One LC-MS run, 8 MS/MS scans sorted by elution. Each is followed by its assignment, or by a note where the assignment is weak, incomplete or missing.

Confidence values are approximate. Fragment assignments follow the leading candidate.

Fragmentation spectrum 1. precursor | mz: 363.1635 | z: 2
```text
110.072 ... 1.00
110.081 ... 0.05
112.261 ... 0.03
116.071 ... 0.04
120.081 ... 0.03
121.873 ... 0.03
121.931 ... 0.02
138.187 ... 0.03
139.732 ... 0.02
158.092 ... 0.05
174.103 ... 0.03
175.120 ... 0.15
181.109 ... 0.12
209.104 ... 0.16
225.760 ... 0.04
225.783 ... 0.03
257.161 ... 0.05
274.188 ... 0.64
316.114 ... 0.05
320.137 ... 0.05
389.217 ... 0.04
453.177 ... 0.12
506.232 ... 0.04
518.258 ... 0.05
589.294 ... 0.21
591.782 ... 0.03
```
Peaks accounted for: none
Suggested sequence: no confident match

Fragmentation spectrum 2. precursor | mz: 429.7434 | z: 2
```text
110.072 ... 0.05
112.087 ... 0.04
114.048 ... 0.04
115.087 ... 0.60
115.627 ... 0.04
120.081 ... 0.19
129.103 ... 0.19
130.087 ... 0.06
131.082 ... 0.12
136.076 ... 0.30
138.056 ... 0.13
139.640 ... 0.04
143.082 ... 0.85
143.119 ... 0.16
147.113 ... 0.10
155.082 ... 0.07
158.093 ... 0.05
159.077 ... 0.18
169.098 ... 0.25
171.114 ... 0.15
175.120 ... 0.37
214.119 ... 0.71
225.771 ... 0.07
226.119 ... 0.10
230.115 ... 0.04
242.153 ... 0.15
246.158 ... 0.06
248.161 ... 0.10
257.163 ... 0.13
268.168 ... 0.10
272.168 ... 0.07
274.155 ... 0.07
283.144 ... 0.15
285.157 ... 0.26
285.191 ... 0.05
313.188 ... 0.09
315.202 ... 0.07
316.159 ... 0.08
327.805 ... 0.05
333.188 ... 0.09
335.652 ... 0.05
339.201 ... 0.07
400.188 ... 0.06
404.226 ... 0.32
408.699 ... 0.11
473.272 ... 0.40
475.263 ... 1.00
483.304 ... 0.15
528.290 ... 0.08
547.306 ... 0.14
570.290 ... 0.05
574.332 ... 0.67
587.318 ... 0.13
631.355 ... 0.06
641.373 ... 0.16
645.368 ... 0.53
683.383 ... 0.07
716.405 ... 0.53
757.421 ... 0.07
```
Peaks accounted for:
175.120	y1 +R
246.158	y2 +A
333.188	y3 +S
404.226	y4 +A
475.263	y5 +A
574.332	y6 +V
645.368	y7 +A
716.405	y8 +A
143.082	b2 +AA
214.119	b3 +A
285.157	b4 +A
158.093	y1-NH3
316.159	y3-NH3
115.087	a2
257.163	a4
131.082	internal AS-CO
143.119	internal AV-CO
159.077	internal AS
171.114	internal AV
230.115	internal AAS
242.153	internal AAV
313.188	internal AAAV
112.087	imm. R-NH3
Suggested sequence: AAAAVAASAR, 99%

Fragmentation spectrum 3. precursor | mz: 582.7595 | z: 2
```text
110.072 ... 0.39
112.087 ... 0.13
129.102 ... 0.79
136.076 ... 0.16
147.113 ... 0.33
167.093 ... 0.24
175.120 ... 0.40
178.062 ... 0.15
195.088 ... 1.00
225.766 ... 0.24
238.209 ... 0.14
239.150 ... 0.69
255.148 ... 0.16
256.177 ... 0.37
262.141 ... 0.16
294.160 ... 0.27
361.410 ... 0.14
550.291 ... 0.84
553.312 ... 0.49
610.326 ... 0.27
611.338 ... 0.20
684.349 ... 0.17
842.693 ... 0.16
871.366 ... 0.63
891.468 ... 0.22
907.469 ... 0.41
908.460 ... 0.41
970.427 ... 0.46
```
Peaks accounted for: none
Suggested sequence: no peptide assigned

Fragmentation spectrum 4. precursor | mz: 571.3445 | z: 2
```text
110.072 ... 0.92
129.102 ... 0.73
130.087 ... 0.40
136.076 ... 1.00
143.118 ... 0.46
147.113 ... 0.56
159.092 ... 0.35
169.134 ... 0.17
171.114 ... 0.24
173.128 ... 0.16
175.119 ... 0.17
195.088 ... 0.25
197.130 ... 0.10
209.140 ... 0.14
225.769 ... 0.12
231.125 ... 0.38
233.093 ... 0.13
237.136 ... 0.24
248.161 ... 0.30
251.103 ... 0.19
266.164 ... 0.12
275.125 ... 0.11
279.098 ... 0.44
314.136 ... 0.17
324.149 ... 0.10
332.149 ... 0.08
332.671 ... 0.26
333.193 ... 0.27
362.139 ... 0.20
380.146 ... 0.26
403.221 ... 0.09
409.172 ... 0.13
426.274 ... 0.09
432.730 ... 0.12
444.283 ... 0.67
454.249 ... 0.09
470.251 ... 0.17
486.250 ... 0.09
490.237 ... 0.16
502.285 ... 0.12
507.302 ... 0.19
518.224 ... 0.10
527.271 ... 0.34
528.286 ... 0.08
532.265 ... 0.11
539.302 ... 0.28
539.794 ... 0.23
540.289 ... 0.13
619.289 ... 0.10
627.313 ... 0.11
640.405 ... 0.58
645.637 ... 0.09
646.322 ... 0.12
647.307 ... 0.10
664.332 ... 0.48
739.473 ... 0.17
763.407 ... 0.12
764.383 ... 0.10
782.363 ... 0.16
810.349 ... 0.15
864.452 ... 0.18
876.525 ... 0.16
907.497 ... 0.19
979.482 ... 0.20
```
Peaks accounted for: none
Suggested sequence: unassigned

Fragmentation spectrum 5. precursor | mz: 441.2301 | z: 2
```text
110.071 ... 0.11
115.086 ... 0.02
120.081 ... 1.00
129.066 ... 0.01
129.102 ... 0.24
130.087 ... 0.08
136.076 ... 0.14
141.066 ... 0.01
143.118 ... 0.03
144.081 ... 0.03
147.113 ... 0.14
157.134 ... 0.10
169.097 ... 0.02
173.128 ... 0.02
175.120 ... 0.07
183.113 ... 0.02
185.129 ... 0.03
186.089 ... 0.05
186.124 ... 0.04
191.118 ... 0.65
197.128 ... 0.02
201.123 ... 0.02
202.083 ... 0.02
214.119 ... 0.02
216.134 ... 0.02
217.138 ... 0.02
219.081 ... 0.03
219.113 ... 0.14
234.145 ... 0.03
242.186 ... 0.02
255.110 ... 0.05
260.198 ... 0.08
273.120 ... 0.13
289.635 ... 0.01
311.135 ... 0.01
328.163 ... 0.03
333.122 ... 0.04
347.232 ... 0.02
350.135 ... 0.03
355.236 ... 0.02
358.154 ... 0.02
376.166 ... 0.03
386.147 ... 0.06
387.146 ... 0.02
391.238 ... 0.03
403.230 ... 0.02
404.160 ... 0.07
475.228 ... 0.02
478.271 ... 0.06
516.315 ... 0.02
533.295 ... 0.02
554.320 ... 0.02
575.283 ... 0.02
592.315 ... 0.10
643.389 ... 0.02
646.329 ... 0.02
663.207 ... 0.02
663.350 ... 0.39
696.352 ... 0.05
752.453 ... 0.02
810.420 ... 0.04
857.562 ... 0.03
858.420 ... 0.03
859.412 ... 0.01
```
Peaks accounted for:
147.113	y1 +K
260.198	y2 +I
391.238	y3 +M
478.271	y4 +S
592.315	y5 +N
663.350	y6 +A
810.420	y7 +F
219.113	b2 +AF
129.102	y1-H2O
130.087	y1-NH3
242.186	y2-H2O
575.283	y5-NH3
646.329	y6-NH3
191.118	a2
186.089	internal AN
202.083	internal NS
219.081	internal SM
255.110	internal ANS-H2O
273.120	internal ANS
333.122	internal NSM
404.160	internal ANSM
120.081	imm. F
Suggested sequence: AFANSMIK, 99%

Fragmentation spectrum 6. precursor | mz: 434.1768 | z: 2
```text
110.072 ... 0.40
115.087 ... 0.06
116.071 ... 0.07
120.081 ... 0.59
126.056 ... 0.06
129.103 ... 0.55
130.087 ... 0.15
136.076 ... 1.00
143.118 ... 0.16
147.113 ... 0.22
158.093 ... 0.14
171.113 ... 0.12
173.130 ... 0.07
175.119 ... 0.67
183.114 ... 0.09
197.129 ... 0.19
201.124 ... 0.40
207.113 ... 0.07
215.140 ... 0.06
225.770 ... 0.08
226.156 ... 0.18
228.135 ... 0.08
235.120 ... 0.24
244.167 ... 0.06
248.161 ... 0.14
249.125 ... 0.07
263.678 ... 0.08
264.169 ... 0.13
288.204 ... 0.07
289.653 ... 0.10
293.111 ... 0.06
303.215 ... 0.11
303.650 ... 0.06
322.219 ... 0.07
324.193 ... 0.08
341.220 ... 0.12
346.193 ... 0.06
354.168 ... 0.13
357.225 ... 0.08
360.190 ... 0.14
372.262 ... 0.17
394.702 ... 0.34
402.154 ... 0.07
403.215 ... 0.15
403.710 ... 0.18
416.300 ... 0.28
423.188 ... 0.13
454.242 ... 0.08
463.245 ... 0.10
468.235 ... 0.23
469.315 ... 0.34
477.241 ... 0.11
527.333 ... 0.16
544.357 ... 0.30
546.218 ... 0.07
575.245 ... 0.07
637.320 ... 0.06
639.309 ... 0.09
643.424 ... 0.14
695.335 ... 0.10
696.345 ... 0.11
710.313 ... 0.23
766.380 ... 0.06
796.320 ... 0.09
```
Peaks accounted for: none
Suggested sequence: unassigned

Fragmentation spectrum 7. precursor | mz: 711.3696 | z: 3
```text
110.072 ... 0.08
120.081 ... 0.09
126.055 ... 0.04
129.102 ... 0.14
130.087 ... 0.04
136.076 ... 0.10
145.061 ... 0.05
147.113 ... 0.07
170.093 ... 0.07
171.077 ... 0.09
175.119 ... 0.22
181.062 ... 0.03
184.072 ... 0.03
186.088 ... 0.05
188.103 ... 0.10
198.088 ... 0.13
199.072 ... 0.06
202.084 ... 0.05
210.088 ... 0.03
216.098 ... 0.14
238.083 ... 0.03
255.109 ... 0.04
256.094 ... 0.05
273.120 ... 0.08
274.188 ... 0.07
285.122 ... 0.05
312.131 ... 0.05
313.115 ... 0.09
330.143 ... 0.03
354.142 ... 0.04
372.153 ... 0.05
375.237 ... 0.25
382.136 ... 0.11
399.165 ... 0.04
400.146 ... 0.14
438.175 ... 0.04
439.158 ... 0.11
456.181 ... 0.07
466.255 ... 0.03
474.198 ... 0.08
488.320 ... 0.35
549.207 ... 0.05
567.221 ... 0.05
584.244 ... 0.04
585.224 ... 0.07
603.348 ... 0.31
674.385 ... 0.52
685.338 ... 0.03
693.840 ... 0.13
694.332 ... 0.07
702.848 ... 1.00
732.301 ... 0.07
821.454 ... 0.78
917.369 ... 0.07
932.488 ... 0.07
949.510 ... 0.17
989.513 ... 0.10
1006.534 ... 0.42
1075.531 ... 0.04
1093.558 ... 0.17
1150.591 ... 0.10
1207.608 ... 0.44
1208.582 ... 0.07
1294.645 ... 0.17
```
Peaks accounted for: none
Suggested sequence: no confident match
Part of the spectrum fits: QSGGSGQFADITVR/2 at m/z 711.85, with y1 175.119, b2 216.098, b3 273.120, y2 274.188, b4 330.143, y3 375.237, y4 488.320, y5 603.348, y6 674.385, y7 821.454, y8 949.510, y9 1006.534, y10 1093.558, y11 1150.591, y12 1207.608, y13 1294.645

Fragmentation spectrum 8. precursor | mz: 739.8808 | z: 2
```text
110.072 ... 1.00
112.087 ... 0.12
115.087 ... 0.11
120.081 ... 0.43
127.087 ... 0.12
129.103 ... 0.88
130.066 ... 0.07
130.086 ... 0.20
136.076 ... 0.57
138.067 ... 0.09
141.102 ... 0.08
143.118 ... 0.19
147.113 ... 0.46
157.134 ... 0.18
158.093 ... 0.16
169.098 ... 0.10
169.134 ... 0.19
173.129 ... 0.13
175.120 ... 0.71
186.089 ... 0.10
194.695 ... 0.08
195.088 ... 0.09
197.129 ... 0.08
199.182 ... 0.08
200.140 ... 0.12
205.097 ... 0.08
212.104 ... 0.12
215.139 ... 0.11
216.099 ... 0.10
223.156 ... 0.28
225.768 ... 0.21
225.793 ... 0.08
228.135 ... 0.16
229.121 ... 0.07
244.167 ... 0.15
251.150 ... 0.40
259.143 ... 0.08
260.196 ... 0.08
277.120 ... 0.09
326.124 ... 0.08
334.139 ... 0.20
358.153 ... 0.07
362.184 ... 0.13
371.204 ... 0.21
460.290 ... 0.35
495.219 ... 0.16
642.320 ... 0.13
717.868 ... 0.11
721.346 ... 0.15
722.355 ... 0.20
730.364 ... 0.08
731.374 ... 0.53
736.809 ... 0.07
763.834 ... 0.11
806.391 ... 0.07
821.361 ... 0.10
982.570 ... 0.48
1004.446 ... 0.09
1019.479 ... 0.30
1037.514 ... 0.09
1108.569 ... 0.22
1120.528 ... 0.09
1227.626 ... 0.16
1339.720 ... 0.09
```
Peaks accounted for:
175.120	y1 +R
460.290	y4 +TIA
1037.514	y9
1108.569	y10 +A
371.204	b3 +RVD
642.320	b6 +AAE
1019.479	b9 +VYD
1120.528	b10 +T
158.093	y1-NH3
721.346	y6-NH3
731.374	precursor-NH3++
112.087	imm. R-NH3
136.076	imm. Y
Suggested sequence: RVDAAEVYDTIAR, 80%

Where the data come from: The sample was prepared from Triticum aestivum. Sample conditions: material: protoplasts; genotype: transient expression of TaSGT1-GFP; treatment: bait TaSGT1-GFP; time: 16 h after transfection; extract: immunoprecipitation eluate. The digest was prepared with trypsin. Fragmented using HCD.